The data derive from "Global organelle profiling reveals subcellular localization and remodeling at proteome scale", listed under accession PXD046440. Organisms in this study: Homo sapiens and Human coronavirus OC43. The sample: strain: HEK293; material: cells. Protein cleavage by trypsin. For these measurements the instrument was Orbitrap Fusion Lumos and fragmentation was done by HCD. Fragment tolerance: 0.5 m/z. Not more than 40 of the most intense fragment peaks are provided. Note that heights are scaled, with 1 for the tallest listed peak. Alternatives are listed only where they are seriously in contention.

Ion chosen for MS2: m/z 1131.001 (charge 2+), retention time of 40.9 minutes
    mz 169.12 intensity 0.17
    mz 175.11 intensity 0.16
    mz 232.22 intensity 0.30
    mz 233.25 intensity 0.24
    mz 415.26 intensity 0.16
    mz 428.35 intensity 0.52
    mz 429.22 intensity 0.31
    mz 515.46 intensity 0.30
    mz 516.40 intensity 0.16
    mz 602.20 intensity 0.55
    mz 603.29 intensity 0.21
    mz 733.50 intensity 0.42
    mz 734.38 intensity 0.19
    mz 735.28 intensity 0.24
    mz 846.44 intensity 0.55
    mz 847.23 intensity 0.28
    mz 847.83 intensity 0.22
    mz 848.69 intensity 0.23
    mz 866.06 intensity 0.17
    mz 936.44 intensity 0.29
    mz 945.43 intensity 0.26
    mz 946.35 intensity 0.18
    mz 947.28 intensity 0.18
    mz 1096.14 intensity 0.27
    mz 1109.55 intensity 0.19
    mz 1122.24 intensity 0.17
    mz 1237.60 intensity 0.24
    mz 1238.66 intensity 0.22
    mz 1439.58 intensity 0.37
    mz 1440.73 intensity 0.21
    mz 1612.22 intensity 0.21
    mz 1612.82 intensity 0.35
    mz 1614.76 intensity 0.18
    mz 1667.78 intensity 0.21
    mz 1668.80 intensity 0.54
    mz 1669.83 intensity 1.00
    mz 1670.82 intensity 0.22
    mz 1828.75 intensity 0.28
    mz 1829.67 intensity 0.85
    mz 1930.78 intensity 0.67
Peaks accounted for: [(169.12, "b2"), (175.11, "y1"), (232.22, "y2"), (415.26, "b4-H2O"), (428.35, "y4"), (515.46, "y5"), (602.20, "y6"), (603.29, "y6+i"), (733.50, "y7"), (734.38, "y7+i"), (846.44, "y8"), (945.43, "y9"), (946.35, "y9+i"), (1122.24, "parent-H2O^2"), (1237.60, "y11"), (1238.66, "y11+i"), (1439.58, "y13"), (1440.73, "y13+i"), (1668.80, "y16"), (1828.75, "y17"), (1930.78, "b18")]
Call: APYTC[Carbamidomethyl]GGDSDQ[Deamidated]YVLMSSPVGR
Certainty: 0.65
Other candidates: anything else, 0.35
Neutral mass: 2259.987 Da